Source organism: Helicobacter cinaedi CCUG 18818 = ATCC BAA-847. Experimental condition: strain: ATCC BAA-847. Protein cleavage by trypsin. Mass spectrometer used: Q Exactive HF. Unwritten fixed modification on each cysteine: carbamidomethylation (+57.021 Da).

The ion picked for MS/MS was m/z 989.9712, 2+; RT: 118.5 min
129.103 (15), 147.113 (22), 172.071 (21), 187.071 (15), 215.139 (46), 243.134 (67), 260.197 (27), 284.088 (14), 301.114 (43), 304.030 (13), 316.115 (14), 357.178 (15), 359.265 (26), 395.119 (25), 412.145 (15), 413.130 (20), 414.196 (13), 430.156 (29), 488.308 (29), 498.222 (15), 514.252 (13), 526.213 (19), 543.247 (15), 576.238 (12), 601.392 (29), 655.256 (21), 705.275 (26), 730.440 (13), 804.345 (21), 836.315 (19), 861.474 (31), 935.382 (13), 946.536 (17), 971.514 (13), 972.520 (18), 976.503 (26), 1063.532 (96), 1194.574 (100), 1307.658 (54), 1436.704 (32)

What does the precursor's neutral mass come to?
Take the m/z, subtract 1.00728, multiply what remains by 2, and you get 1977.928 Da.

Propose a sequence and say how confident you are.
#1 IENGEELMSDMELEVLK - 0.99

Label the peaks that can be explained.
129.103  y1-H2O+
147.113  y1+
172.071  internal NG
187.071  internal GE
215.139  a2+
243.134  b2+
260.197  y2+
301.114  internal ENG
316.115  internal GEE
357.178  b3+
359.265  y3+
414.196  b4+
430.156  internal ENGE
488.308  y4+
526.213  b5-NH3+
543.247  b5+
601.392  y5+
655.256  b6-NH3+
730.440  y6+
861.474  y7+
976.503  y8+
1063.532  y9+
1194.574  y10+
1307.658  y11+
1436.704  y12+

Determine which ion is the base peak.
mz=1194.574; ion=y10+; description=the last 10 residues (MSDMELEVLK), charge 1+

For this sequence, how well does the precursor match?
Error in ppm: +0.2 (calculated m/z 989.9710).

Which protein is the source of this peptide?
DUF465 domain-containing protein (HCBAA847_2110, A0AAI8QHS5), residues 36 to 52.

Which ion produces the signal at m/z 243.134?
m/z 243.134 = b2+; the first 2 residues (IE), charge 1+.